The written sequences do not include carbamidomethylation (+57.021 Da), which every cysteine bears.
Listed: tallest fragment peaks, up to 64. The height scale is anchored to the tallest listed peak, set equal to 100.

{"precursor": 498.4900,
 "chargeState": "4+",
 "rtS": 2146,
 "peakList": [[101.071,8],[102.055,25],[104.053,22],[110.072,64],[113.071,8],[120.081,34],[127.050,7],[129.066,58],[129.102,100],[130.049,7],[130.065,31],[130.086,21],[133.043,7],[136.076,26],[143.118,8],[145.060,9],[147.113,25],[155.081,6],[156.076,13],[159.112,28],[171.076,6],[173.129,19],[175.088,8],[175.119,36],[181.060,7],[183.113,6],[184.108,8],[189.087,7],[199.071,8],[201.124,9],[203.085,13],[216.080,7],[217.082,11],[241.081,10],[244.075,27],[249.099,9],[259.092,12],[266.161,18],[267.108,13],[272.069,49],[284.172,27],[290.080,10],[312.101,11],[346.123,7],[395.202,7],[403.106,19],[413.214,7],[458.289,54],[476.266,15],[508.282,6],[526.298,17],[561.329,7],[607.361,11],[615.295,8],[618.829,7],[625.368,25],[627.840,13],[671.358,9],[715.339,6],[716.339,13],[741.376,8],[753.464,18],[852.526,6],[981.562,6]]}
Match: ECMAGTSGSEEVKVLEHK
Posterior probability: 90%
Modifications: only the fixed ones; Elemental formula: C81H135N23O31S2; Calculated monoisotopic mass: 1989.9136 Da; Intensity explained: 49%; Backbone bonds with an ion: 11 of 17; Organism: Homo sapiens; Order not fixed by the main ion series: E1-C2, M3-T6, G8-E10
Annotated peaks: 102.055 a(1)+; 104.053 imm. M; 110.072 imm. H; 129.102 y(1)-H2O+; 130.086 y(1)-NH3+; 133.043 imm. C(cam); 147.113 y(1)+; 266.161 y(2)-H2O+; 272.069 b(2)-H2O+; 284.172 y(2)+; 290.080 b(2)+; 346.123 internal SEE; 395.202 y(3)-H2O+; 403.106 b(3)-H2O+; 413.214 y(3)+; 508.282 y(4)-H2O+; 526.298 y(4)+; 607.361 y(5)-H2O+; 618.829 y(11)-H2O++; 625.368 y(5)+; 627.840 y(11)++; 671.358 y(12)++; 741.376 y(14)-H2O++; 753.464 y(6)+; 852.526 y(7)+; 981.562 y(8)+

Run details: The sample was taken from Homo sapiens. Sample details: material: fibroblast cells; treatment: interleukin 1-beta; extract: nuclear protein fraction; method: data-dependent LC-MS/MS, Q Exactive, label-free. Protein cleavage by trypsin. Frag. method: HCD.